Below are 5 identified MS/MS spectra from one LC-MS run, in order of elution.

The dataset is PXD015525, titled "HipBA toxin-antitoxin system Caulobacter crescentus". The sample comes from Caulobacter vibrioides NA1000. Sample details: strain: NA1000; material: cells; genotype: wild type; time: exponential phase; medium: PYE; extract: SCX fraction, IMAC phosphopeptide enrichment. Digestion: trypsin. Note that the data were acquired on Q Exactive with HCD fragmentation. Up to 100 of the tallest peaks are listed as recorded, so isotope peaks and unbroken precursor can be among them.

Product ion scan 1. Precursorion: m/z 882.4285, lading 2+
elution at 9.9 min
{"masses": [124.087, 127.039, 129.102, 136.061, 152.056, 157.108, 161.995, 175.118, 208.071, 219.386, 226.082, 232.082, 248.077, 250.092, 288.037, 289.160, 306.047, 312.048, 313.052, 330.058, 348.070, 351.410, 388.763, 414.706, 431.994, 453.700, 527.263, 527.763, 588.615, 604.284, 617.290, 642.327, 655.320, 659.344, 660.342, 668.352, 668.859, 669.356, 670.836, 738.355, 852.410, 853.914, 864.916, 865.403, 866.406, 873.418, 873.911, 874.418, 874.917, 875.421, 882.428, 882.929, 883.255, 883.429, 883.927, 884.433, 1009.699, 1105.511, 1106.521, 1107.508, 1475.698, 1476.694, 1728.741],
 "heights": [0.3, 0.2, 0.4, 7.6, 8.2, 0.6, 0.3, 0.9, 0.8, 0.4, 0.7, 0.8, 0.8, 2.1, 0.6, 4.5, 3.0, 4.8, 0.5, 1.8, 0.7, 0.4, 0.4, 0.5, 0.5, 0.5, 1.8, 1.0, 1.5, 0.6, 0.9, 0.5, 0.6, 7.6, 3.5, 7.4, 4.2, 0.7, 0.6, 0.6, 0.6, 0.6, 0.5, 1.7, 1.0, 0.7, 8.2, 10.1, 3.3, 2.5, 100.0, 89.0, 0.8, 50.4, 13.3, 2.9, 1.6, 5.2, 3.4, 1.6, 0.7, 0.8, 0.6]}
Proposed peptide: RQGGANAPTHDQIENR
ID confidence: probable
Fragment ions:
y1-H2O+	157.108
y1+	175.118
y2+	289.160
b12++	617.290
y5-NH3+	642.327
b7+	655.320
y5+	659.344
y5+ M+1	660.342
b14++	738.355
parent-H2O++	873.418
parent-NH3++	873.911
parent-NH3++ M+1	874.418
parent-NH3++ M+2	874.917
parent-NH3++ M+3	875.421
parent++	882.428
parent++ M+1	882.929
parent++ M+2	883.429
parent++ M+3	883.927
b11+	1105.511
b11+ M+1	1106.521
b14+	1475.698
b14+ M+1	1476.694

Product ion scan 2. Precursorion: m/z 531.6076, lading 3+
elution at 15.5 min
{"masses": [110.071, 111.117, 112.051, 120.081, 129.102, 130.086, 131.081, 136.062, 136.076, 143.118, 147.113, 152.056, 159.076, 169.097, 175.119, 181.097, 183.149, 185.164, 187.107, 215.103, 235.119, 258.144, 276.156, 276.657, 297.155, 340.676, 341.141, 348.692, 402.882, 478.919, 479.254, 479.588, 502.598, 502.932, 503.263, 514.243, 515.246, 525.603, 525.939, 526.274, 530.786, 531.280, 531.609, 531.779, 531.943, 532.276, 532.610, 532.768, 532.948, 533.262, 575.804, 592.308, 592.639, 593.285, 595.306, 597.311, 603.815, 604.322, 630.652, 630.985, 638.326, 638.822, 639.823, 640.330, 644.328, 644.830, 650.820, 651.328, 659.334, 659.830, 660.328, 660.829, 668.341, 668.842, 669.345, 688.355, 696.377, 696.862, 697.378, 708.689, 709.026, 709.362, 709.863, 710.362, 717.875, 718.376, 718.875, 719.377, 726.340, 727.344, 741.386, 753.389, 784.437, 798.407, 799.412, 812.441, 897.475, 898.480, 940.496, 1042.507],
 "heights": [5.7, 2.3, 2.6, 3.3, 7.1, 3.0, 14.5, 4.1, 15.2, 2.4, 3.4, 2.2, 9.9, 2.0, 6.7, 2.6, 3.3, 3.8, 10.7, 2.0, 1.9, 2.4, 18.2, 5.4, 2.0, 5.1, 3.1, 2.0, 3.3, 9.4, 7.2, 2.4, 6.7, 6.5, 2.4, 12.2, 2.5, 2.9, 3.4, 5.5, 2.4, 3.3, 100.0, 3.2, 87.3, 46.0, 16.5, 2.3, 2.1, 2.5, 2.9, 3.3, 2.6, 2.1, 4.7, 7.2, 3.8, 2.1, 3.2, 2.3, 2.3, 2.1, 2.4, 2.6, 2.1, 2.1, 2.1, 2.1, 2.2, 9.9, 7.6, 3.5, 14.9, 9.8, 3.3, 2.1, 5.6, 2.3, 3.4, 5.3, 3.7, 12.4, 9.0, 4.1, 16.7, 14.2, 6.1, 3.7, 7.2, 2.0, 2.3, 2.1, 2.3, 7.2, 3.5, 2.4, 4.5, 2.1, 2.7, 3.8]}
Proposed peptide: SAVEQIREEGRYR
ID confidence: confident
Fragment ions:
a2+	131.081
immonium Y	136.076
b2+	159.076
y1+	175.119
b3+	258.144
y4++	276.156
y4++ M+1	276.657
y5++	340.676
y11+++	478.919
y11+++ M+1	479.254
y11+++ M+2	479.588
y12+++	502.598
y12+++ M+1	502.932
y12+++ M+2	503.263
parent-H2O+++	525.603
parent-NH3+++	525.939
parent-NH3+++ M+1	526.274
parent+++	531.609
parent+++ M+1	531.943
parent+++ M+2	532.276
parent+++ M+3	532.610
y9-NH3++	595.306
y9++	603.815
y9++ M+1	604.322
y10-H2O++	659.334
y10-NH3++	659.830
y10-NH3++ M+1	660.328
y10-NH3++ M+2	660.829
y10++	668.341
y10++ M+1	668.842
y10++ M+2	669.345
y11-NH3++	709.362
y11-NH3++ M+1	709.863
y11-NH3++ M+2	710.362
y11++	717.875
y11++ M+1	718.376
y11++ M+2	718.875
y11++ M+3	719.377
y12++	753.389
b7+	784.437
b9+	1042.507

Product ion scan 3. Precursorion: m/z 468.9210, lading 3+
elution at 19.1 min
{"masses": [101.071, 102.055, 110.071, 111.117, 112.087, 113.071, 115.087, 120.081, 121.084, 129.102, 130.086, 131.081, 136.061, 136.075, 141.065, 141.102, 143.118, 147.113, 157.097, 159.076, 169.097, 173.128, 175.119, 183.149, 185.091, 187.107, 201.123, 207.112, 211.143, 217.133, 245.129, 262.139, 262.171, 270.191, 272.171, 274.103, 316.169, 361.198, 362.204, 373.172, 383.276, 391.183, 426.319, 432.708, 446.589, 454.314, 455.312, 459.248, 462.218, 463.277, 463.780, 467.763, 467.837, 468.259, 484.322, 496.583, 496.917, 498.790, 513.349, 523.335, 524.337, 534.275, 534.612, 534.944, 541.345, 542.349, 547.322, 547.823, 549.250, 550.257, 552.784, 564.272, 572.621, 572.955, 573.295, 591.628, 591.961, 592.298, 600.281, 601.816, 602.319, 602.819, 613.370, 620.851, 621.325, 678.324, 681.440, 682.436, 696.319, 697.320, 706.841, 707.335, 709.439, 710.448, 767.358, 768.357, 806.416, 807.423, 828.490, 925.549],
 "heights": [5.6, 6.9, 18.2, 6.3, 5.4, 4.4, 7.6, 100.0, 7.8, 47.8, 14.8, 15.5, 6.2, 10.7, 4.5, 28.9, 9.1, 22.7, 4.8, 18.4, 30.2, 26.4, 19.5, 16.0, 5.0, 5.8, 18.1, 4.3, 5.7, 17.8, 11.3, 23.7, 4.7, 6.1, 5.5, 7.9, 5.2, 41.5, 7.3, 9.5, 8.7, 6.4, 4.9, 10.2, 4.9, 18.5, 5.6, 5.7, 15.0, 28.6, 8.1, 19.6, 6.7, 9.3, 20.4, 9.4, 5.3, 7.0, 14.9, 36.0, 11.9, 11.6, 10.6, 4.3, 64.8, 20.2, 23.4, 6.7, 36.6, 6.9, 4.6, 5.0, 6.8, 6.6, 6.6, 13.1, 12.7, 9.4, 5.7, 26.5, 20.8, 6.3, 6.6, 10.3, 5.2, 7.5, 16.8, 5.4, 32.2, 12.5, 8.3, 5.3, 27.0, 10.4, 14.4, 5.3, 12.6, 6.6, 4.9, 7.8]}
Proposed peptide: RLIASPAFSAEDK
ID confidence: confident
Fragment ions:
immonium E	102.055
immonium R-NH3	112.087
immonium F	120.081
immonium F M+1	121.084
y1-H2O+	129.102
y1-NH3+	130.086
y1+	147.113
y2+	262.139
b5-H2O++	262.171
b2+	270.191
y3-H2O+	373.172
b3+	383.276
y3+	391.183
a4+	426.319
y8++	432.708
b4+	454.314
y4+	462.218
a5+	513.349
b5-H2O+	523.335
b5-H2O+ M+1	524.337
b5+	541.345
b5+ M+1	542.349
y5+	549.250
y5+ M+1	550.257
a7+	681.440
y6+	696.319
y6+ M+1	697.320
b7+	709.439
b7+ M+1	710.448
y7+	767.358
y7+ M+1	768.357

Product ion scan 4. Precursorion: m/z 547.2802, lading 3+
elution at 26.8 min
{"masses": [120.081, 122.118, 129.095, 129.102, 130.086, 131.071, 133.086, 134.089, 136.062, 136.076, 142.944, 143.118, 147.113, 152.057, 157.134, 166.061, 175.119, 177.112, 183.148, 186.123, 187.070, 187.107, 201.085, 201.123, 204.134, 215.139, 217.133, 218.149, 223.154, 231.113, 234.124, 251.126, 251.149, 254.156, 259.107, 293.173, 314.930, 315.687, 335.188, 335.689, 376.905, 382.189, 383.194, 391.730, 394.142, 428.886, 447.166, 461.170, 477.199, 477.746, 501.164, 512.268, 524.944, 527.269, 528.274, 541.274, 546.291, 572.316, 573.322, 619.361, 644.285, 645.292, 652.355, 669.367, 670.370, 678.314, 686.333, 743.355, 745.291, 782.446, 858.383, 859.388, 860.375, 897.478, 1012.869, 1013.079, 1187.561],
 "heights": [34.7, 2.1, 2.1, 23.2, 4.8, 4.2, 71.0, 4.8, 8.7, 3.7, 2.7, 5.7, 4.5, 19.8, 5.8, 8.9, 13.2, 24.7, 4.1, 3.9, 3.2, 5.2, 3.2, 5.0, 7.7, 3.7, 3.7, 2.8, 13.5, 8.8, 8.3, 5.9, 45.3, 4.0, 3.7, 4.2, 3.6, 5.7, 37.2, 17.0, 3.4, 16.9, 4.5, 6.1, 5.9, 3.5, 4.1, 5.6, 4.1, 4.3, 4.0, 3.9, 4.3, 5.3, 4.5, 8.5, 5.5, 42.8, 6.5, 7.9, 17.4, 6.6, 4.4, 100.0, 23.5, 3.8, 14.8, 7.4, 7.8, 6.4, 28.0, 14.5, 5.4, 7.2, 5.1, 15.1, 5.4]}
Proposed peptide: LHMFDVDLPPRDGK
ID confidence: confident
Fragment ions:
immonium F	120.081
y1-H2O+	129.102
y1-NH3+	130.086
y1+	147.113
y2-H2O+	186.123
y2-NH3+	187.107
y2+	204.134
a2+	223.154
b2+	251.149
y6++	335.188
y6++ M+1	335.689
b3+	382.189
b3+ M+1	383.194
y7++	391.730
int(MFD)	394.142
int(FDVD)	477.199
parent-H2O+++	541.274
y5+	572.316
y5+ M+1	573.322
b5+	644.285
b5+ M+1	645.292
y6+	669.367
y6+ M+1	670.370
y12-H2O++	686.333
b6+	743.355
y7+	782.446
b7+	858.383
b7+ M+1	859.388
y8+	897.478

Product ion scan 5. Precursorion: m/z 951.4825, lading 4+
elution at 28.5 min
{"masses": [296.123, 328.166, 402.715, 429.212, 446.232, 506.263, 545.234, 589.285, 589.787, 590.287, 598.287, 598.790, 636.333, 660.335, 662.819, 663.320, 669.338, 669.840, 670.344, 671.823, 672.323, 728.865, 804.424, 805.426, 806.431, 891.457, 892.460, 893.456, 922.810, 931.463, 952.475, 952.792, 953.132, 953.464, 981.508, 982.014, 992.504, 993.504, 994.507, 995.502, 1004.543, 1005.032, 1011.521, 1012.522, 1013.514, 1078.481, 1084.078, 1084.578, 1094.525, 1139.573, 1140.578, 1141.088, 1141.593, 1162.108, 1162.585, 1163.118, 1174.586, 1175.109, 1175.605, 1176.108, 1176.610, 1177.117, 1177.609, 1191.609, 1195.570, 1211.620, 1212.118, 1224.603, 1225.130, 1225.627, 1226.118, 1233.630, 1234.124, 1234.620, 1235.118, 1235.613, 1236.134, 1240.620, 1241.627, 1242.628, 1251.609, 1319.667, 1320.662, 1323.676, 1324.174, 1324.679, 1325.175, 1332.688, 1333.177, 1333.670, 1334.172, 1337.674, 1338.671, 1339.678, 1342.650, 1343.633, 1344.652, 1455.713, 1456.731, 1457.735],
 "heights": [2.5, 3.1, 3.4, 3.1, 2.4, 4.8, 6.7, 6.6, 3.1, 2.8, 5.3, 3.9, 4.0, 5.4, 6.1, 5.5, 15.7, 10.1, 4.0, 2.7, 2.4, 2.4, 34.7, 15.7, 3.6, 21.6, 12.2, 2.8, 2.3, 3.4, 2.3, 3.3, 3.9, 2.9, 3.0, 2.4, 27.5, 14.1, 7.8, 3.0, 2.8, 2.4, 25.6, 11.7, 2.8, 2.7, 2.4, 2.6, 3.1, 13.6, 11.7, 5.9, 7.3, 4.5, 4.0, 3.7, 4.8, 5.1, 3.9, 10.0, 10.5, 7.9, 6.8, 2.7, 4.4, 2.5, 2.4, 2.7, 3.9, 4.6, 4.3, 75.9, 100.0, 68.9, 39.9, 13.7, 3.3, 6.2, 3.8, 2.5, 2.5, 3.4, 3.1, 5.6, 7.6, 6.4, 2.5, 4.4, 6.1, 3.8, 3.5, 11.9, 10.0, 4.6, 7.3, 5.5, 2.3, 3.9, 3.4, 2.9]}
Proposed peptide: YLNDRTPAYTFIPVRVTGTNADPTFTSPANFDIK
ID confidence: confident
Fragment ions:
y7++	402.715
y8++	446.232
int(PANFD)	545.234
b10-H2O++	589.285
b10-H2O++ M+1	589.787
b10-H2O++ M+2	590.287
b10++	598.287
b10++ M+1	598.790
y5+	636.333
y12-H2O++	660.335
b11-H2O++	662.819
b11-H2O++ M+1	663.320
y12++	669.338
y12++ M+1	669.840
y12++ M+2	670.344
b11++	671.823
b11++ M+1	672.323
y7+	804.424
y7+ M+1	805.426
y7+ M+2	806.431
y8+	891.457
y8+ M+1	892.460
y8+ M+2	893.456
b8+	931.463
y9+	992.504
y9+ M+1	993.504
y9+ M+2	994.507
y9+ M+3	995.502
b17++	1004.543
b9+	1094.525
y10+	1139.573
y10+ M+1	1140.578
y22++	1174.586
b21++	1176.108
b21++ M+1	1176.610
b21++ M+2	1177.117
b21++ M+3	1177.609
b10+	1195.570
b22++	1233.630
b22++ M+1	1234.124
b22++ M+2	1234.620
b22++ M+3	1235.118
y11+	1240.620
y11+ M+1	1241.627
y11+ M+2	1242.628
y12-H2O+	1319.667
y12-H2O+ M+1	1320.662
b24-H2O++	1323.676
b24-H2O++ M+1	1324.174
b24-H2O++ M+2	1324.679
b24-H2O++ M+3	1325.175
y12+	1337.674
y12+ M+1	1338.671
y12+ M+2	1339.678
b11+	1342.650
b12+	1455.713